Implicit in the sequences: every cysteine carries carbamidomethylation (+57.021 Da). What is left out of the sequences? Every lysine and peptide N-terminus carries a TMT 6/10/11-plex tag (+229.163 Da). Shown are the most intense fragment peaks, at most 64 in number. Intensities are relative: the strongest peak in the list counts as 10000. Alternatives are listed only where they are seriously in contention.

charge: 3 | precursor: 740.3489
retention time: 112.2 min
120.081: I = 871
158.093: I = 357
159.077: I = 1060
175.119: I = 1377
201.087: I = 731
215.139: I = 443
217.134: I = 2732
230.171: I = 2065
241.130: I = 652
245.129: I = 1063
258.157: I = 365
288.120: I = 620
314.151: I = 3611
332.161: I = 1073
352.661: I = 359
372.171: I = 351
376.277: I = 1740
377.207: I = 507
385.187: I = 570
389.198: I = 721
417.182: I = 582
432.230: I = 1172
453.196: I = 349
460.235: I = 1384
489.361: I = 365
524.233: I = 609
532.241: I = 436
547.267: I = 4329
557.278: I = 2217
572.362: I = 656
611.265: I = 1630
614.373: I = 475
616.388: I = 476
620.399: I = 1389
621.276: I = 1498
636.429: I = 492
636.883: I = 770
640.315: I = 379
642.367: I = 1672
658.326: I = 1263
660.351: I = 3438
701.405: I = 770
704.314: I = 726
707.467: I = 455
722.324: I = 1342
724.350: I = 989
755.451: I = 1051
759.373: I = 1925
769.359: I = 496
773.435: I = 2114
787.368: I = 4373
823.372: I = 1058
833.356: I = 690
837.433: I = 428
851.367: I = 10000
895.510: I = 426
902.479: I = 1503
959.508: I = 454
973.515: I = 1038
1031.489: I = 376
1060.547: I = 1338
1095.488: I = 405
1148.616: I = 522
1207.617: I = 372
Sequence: M(ox)EDTEPFSAELLSAMM(ox)R (0.55); else M(ox)EDTEPFSAELLSAM(ox)MR (0.45)
These differ only in where the modification sits.
Protein: Guanine nucleotide-binding protein G(o) subunit alpha (Gnao1, P18872)
Position in protein: 114-130
Precursor neutral mass: 2218.025 Da
Annotation (top candidate):
b5: 851.367
b5-CH4SO: 787.368
y5-CH4SO: 547.267
int. PFS-H2O: 314.151
y6-CH4SO: 660.351
b3-CH4SO: 557.278
y7-CH4SO: 773.435
tag ion: 230.171
y5: 611.265
y8-CH4SO: 902.479
b3: 621.276
y4-CH4SO: 460.235
y1: 175.119
b4: 722.324
y10-CH4SO: 1060.547
b4-CH4SO: 658.326
int. PFS: 332.161
a5: 823.372
y9-CH4SO: 973.515
y6: 724.350
imm. F: 120.081
b4-H2O: 704.314
y3-CH4SO: 389.198
b5-H2O: 833.356
int. SAE: 288.120
y4: 524.233
b1: 377.207
int. PFSAE: 532.241
y7: 837.433
b7: 1095.488
b7-CH4SO: 1031.489
y11-CH4SO: 1207.617
y2-CH4SO: 258.157
y1-NH3: 158.093
y3: 453.196

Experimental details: The sample material stems from Mus musculus. Sample conditions: material: spinal cord, Triton X-100 insoluble fraction; extract: 0.5% Triton X-100 insoluble fraction. Enzyme: trypsin. Tandem mass spectra were obtained on Orbitrap Fusion Lumos.